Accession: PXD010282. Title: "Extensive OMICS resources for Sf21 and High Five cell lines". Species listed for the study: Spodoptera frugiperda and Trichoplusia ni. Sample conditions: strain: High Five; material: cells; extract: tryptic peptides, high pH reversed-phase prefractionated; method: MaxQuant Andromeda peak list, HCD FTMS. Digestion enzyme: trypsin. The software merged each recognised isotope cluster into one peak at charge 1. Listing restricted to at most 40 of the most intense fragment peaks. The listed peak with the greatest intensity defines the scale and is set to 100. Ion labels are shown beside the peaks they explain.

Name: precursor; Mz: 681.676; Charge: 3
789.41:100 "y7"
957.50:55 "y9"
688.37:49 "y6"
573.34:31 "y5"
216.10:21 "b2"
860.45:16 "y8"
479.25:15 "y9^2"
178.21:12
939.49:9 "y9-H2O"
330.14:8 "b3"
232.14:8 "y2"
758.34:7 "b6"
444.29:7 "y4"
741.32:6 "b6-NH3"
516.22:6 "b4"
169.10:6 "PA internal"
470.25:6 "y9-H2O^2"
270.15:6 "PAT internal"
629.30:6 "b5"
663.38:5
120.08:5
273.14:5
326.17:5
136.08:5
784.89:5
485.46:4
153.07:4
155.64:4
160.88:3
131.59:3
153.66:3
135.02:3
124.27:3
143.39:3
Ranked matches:
1) TNNWIELTNPATN(deam)EVIGR - almost certain, 99%
Modified residues: deamidation on N13
Elemental formula: C88H139N25O31
Calculated mass: 2042.0069 Da
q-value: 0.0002
Stretches of unproven order: T1-N2, L7-N9, V15-I16, G17-R18